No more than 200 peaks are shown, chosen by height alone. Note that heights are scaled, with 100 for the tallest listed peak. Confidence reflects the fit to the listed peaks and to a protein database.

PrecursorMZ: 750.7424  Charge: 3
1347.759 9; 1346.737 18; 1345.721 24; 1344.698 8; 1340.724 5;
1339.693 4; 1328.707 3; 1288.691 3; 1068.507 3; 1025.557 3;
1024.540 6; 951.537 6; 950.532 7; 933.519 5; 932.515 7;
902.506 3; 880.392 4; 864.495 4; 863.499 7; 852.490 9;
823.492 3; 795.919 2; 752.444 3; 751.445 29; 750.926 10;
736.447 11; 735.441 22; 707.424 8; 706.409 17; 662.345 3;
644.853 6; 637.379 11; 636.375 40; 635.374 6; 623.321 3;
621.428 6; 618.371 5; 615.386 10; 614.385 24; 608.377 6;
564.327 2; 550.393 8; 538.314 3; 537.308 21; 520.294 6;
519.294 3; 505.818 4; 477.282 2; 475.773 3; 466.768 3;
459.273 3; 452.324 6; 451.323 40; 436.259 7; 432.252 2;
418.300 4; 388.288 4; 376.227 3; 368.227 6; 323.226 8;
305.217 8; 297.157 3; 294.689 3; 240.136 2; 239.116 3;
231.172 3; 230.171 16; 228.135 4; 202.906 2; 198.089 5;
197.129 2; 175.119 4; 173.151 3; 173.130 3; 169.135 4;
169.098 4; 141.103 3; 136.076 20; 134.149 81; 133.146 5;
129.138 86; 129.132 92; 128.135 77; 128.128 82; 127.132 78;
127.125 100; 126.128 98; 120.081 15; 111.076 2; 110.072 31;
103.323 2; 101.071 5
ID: (+304.21)-MTVVQSYLGDTHYK(+304.21)
Est. probability: 99%
Molecular formula: C89[13C]14H162N20[15N]4O29S | Matched intensity: 77% | Bond coverage: 11 of 13 | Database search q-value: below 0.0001 | Observed mass: 2249.205 Da | Order taken from the database: Y7-L8, G9-D10
Explained peaks:
- Q immonium, 101.071
- H immonium, 110.072
- H immonium isotope, 111.076
- tag reporter, 126.128
- tag reporter, 127.125
- tag reporter, 127.132
- tag reporter, 128.128
- tag reporter, 128.135
- tag reporter, 129.132
- tag reporter, 129.138
- tag reporter, 133.146
- tag reporter, 134.149
- Y immonium, 136.076
- internal VQ, 228.135
- internal TH, 239.116
- whole tag, 305.217
- y3++, 376.227
- b1+, 436.259
- y1+, 451.323
- y1+ isotope, 452.324
- b2-H2O+, 519.294
- b2+, 537.308
- b2+ isotope, 538.314
- a3+, 608.377
- y2+, 614.385
- y2+ isotope, 615.386
- b3+, 636.375
- b3+ isotope, 637.379
- b4+, 735.441
- b4+ isotope, 736.447
- y4+, 852.490
- b5+, 863.499
- b5+ isotope, 864.495
- b6-H2O+, 932.515
- b6-H2O+ isotope, 933.519
- b6+, 950.532
- b6+ isotope, 951.537
- y6+, 1024.540

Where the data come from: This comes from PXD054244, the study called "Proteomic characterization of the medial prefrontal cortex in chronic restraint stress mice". Taxon: Mus musculus. Digestion protease: trypsin. Recorded on Orbitrap Fusion Lumos.